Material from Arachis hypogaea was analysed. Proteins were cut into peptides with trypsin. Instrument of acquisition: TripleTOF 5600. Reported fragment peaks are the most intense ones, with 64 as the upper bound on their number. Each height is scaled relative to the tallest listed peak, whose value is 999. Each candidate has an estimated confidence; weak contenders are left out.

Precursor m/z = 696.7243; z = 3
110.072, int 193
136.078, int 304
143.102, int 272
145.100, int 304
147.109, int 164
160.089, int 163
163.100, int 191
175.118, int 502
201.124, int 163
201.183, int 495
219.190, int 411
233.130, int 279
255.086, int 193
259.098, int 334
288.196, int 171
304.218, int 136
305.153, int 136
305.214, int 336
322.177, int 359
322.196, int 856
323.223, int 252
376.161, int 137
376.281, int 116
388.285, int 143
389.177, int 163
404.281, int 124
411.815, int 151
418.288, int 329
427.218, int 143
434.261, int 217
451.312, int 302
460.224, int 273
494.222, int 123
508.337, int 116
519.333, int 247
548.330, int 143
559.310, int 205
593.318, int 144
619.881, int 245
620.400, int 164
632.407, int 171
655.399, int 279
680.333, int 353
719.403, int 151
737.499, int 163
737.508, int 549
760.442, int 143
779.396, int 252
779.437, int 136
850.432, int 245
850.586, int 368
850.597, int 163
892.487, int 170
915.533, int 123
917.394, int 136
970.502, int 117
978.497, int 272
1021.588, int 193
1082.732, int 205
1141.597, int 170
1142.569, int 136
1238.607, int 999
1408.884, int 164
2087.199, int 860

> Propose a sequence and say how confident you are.
- (itraq8)-K(itraq8)LPYQAVSVGDFR (0.99)

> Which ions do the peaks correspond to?
136.078 -> Y immonium; 175.118 -> y1; 305.153 -> y2-NH3; 305.214 -> intact tag; 389.177 -> internal PYQ; 619.881 -> b5^2; 655.399 -> b6^2; 680.333 -> y6; 737.508 -> b1; 779.396 -> y7; 850.432 -> y8; 850.597 -> b2; 978.497 -> y9; 1238.607 -> y11; 1408.884 -> b7

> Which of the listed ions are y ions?
y1, y6, y7, y8, y9 and y11.

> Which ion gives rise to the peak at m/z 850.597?
The m/z 850.597 peak is b2, meaning the first 2 residues (KL), charge 1+.

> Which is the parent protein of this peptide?
Serpin domain-containing protein (Ahy_A01g004462, A0A445EW59), residues 284 to 296.

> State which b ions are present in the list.
b1, b2, b5, b6 and b7.